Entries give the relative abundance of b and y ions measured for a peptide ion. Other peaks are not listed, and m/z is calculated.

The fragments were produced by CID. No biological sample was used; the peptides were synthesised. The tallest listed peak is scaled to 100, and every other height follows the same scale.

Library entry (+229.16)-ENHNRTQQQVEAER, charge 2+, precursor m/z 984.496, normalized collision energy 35
359.213 4 b1
375.199 11 y3
473.256 16 b2
494.246 4 y8(2+)
504.241 2 y4
603.310 13 y5
610.315 7 b3
619.315 2 b8(2+)
679.842 8 y11(2+)
683.345 21 b9(2+)
724.358 14 b4
731.368 2 y6
732.879 7 b10(2+)
748.372 17 y12(2+)
797.400 48 b11(2+)
805.393 100 y13(2+)
832.919 17 b12(2+)
859.427 15 y7
880.459 3 b5
897.440 32 b13(2+)
987.485 1 y8
1088.533 8 y9
1109.565 3 b7
1237.624 3 b8
1464.750 4 b10
1593.793 23 b11
1793.873 22 b13

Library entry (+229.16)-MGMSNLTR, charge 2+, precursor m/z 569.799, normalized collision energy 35
175.119 23 y1
276.167 6 y2
361.211 32 b1
389.251 6 y3
418.232 19 b2
503.294 8 y4
549.273 53 b3
590.326 14 y5
636.305 19 b4
721.366 12 y6
750.348 100 b5
778.388 90 y7
863.432 71 b6
964.479 65 b7

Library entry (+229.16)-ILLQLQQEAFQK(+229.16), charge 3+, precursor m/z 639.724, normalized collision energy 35
252.671 3 y2(2+)
326.205 10 y3(2+)
343.254 11 b1
361.724 5 y4(2+)
376.276 95 y1
426.245 5 y5(2+)
456.338 11 b2
490.274 22 y6(2+)
504.334 100 y2
554.303 11 y7(2+)
569.422 19 b3
610.845 11 y8(2+)
651.403 73 y3
674.875 3 y9(2+)
697.481 38 b4
722.440 39 y4
731.417 2 y10(2+)
787.959 6 y11(2+)
810.565 32 b5
851.482 22 y5
938.624 69 b6
979.541 8 y6
1066.682 8 b7
1195.725 6 b8
1266.762 7 b9

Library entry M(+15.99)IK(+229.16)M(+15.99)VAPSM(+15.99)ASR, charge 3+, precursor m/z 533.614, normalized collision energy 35
175.119 1 y1
261.127 2 b2
262.151 1 y2
309.696 8 b3(2+)
333.188 10 y3
368.176 4 y7(2+)
383.214 10 b4(2+)
417.711 2 y8(2+)
432.748 43 b5(2+)
468.266 100 b6(2+)
480.223 6 y4
491.228 9 y9(2+)
516.793 6 b7(2+)
560.309 1 b8(2+)
618.385 3 b3
633.827 1 b9(2+)
664.308 72 y6
669.857 13 y10(2+)
712.861 2 b11(2+)
726.399 1 y11(2+)
735.345 27 y7
834.414 3 y8
864.488 2 b5
935.526 3 b6
981.449 2 y9

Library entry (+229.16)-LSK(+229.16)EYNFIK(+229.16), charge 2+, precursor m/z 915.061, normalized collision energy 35
343.254 17 b1
375.739 4 y4(2+)
376.276 100 y1
430.286 11 b2
458.797 7 b4(2+)
489.360 39 y2
540.329 2 b5(2+)
597.350 42 b6(2+)
636.428 40 y3
670.884 45 b7(2+)
700.421 22 y7(2+)
727.426 32 b8(2+)
743.937 49 y8(2+)
750.471 42 y4
787.544 39 b3
916.587 8 b4
1042.577 33 y6
1079.650 29 b5
1193.693 51 b6
1340.761 65 b7
1399.835 11 y7
1453.846 77 b8
1486.867 33 y8

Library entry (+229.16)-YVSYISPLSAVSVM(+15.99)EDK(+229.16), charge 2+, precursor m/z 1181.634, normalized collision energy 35
376.276 37 y1
393.234 18 b1
491.303 17 y2
492.302 29 b2
562.297 3 y8(2+)
579.334 25 b3
620.345 8 y3
710.881 2 y11(2+)
742.397 61 b4
767.381 13 y4
810.939 1 y13(2+)
855.481 96 b5
866.449 4 y5
892.471 2 y14(2+)
942.513 100 b6
953.481 32 y6
985.521 1 y16(2+)
1039.566 2 b7
1052.550 16 y7
1123.587 12 y8
1152.650 25 b8
1210.619 18 y9
1239.682 16 b9
1310.719 10 b10
1323.703 3 y10
1409.788 49 b11
1420.755 79 y11
1496.820 10 b12
1507.787 74 y12
1595.888 10 b13
1620.872 20 y13
1742.924 4 b14
1783.935 8 y14
1870.967 19 y15
1871.966 13 b15
1970.035 10 y16
1986.993 24 b16

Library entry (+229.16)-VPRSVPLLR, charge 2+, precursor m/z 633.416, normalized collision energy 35
288.203 5 y2
329.239 53 b1
335.216 2 b4(2+)
342.724 2 y6(2+)
384.750 5 b5(2+)
401.287 3 y3
433.276 7 b6(2+)
469.301 42 y8(2+)
489.819 20 b7(2+)
498.340 20 y4
546.361 44 b8(2+)
582.393 14 b3
597.408 25 y5
669.424 3 b4
684.440 22 y6
768.493 17 b5
937.594 27 y8
978.630 19 b7
1091.714 100 b8

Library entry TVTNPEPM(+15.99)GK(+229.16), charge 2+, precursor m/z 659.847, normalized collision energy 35
201.123 6 b2
302.171 2 b3
376.276 9 y1
416.214 17 b4
433.297 13 y2
452.244 84 y6(2+)
509.265 46 y7(2+)
513.267 5 b5
559.789 91 y8(2+)
580.333 5 y3
609.323 2 y9(2+)
642.309 86 b6
677.385 100 y4
806.428 7 y5
886.398 3 b8
903.481 97 y6
943.419 2 b9
1017.524 5 y7
1118.571 4 y8

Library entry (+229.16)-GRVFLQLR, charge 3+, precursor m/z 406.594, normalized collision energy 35
175.119 22 y1
208.634 3 y3(2+)
222.150 16 b2(2+)
265.176 9 y4(2+)
271.684 5 b3(2+)
287.192 16 b1
288.203 28 y2
338.711 9 y5(2+)
345.218 14 b4(2+)
388.245 100 y6(2+)
401.760 3 b5(2+)
416.262 45 y3
443.293 10 b2
466.295 91 y7(2+)
522.332 55 b7(2+)
529.346 62 y4
542.361 7 b3
676.414 12 y5
775.482 7 y6
930.572 3 b6

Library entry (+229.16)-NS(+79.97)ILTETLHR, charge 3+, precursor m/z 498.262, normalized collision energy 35
175.119 7 y1
213.135 4 y3(2+)
263.658 7 y4(2+)
312.178 17 y2
328.180 6 y5(2+)
344.213 2 b1
378.704 48 y6(2+)
425.262 19 y3
435.246 27 y7(2+)
511.211 5 b2
526.310 100 y4
575.287 1 y9(2+)
624.296 13 b3
655.352 29 y5
659.834 15 b9(2+)
737.380 33 b4
756.400 38 y6
838.427 3 b5
869.484 4 y7
967.470 2 b6

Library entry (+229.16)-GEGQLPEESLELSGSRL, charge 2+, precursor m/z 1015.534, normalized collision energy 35
416.234 12 b2
432.257 2 y4
473.256 5 b3
481.269 1 y9(2+)
519.289 7 y5
601.314 46 b4
610.312 1 y11(2+)
632.373 19 y6
658.838 2 y12(2+)
714.398 53 b5
715.380 11 y13(2+)
761.415 7 y7
807.920 6 y15(2+)
811.451 6 b6
872.442 5 y16(2+)
874.499 6 y8
940.494 28 b7
949.987 23 b16(2+)
961.531 100 y9
1069.536 20 b8
1090.574 13 y10
1156.568 5 b9
1219.616 3 y11
1269.652 9 b10
1316.669 78 y12
1398.695 25 b11
1429.753 26 y13
1511.779 9 b12
1557.812 4 y14
1598.811 3 b13
1614.833 18 y15
1655.833 1 b14
1743.876 4 y16

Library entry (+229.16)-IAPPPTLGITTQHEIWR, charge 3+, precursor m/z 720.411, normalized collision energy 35
343.254 28 b1
361.198 22 y2
370.696 10 y5(2+)
414.291 91 b2
434.725 3 y6(2+)
474.282 33 y3
485.249 8 y7(2+)
511.344 22 b3
535.773 48 y8(2+)
592.315 17 y9(2+)
603.325 50 y4
608.397 5 b4
620.825 25 y10(2+)
677.367 30 y11(2+)
705.450 28 b5
727.891 2 y12(2+)
740.384 72 y5
776.418 5 y13(2+)
778.954 15 b13(2+)
806.497 44 b6
824.944 15 y14(2+)
843.475 64 b14(2+)
868.442 40 y6
873.470 54 y15(2+)
900.017 64 b15(2+)
908.989 27 y16(2+)
919.581 25 b7
969.490 66 y7
976.603 61 b8
993.057 20 b16(2+)
1070.538 100 y8
1089.687 25 b9
1183.622 11 y9
1190.735 6 b10
1240.643 30 y10
1291.782 3 b11
1353.727 4 y11
1419.841 6 b12
1454.775 2 y12
1551.828 2 y13